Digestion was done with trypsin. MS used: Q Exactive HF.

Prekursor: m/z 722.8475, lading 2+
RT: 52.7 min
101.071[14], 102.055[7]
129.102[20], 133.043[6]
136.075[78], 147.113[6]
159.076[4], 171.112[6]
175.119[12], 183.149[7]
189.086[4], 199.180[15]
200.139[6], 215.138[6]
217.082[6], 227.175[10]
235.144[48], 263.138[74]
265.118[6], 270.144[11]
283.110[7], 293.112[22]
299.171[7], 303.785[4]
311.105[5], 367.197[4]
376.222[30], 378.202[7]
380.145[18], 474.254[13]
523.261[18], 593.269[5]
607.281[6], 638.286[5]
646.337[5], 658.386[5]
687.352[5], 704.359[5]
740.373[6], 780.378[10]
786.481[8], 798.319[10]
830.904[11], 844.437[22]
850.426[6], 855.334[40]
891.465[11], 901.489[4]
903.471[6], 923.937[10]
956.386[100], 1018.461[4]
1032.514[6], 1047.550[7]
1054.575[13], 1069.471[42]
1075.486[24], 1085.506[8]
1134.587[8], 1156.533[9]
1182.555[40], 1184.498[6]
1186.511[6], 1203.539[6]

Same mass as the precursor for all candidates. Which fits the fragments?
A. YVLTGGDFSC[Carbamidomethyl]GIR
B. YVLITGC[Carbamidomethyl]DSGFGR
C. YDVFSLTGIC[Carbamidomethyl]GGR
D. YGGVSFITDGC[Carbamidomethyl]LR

B.

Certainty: 99%
Peak annotations: 133.043 -> immonium C(cam), 136.075 -> immonium Y, 159.076 -> int TG, 175.119 -> y1, 199.180 -> int LI-28, 215.138 -> int IT, 227.175 -> int LI, 235.144 -> a2, 263.138 -> b2, 376.222 -> b3, 523.261 -> y5, 638.286 -> y6, 798.319 -> y7, 855.334 -> y8, 956.386 -> y9, 1069.471 -> y10, 1182.555 -> y11
Likely co-fragmented peptide: SGVQGYDMSTFVR (2+), giving 740.373 -> y6, 1018.461 -> y8, 1075.486 -> y9, 1203.539 -> y10